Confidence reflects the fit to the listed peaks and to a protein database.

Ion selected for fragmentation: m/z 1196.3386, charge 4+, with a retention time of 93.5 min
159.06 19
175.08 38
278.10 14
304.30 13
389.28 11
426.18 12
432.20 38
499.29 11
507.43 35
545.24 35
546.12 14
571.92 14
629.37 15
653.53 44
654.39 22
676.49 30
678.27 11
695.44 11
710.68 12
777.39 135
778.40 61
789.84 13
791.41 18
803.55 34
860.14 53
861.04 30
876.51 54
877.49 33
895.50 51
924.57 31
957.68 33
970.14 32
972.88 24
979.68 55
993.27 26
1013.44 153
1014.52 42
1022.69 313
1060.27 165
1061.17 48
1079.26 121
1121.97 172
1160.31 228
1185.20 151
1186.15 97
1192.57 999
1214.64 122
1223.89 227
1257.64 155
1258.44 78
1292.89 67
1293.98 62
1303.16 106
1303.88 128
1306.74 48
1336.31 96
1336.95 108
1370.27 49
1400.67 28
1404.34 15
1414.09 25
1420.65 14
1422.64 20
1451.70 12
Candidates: {"LFQLNREVDDLEQWIAEREVVAGSHELGQDYEHVTMLQER": "almost certain, 99%"}
Modifications: none
Formula: C208H321N59O69S
Precursor error: +2.3 ppm
Intensity explained: 44%
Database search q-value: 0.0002
Protein match: Spectrin beta chain, non-erythrocytic 1 (Sptbn1, Q62261)
Protein positions: 1700-1739
Taxon: Mus musculus
Order not shown by the fragments: L1-D10, L11-H25, Q38-E39
Fragment annotation: 175.08 is y1, 432.20 is y3, 545.24 is y4, 676.49 is y5, 777.39 is y6, 876.51 is y7, 1013.44 is y8, 507.43 is y8^2, 653.53 is y10^2, 803.55 is y13^2, 860.14 is y14^2, 924.57 is y15^2, 1185.20 is y30^3, 1060.27 is b27^3, 1079.26 is b28^3, 1121.97 is b29^3, 1160.31 is b30^3, 1214.64 is b31^3, 1257.64 is b32^3, 1303.16 is b33^3, 1336.31 is b34^3, 159.06 is Imm-W, 546.12 is y4 M+1, 778.40 is y6 M+1, 877.49 is y7 M+1, 1014.52 is y8 M+1

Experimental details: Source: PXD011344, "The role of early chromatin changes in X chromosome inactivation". The sample originates from Mus musculus. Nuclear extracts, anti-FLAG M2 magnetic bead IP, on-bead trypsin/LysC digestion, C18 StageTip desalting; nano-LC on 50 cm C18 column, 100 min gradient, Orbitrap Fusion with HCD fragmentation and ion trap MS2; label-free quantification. Conditions of this sample: strain: TX1072 female embryonic stem cell line or derived clone; material: embryonic stem cell nuclear extract; extract: anti-FLAG immunoprecipitation, on-bead digest. Digestion of the proteins employed trypsin. These are HCD spectra acquired on Orbitrap Fusion. Low-resolution MS/MS; allow 0.5 m/z on fragment masses.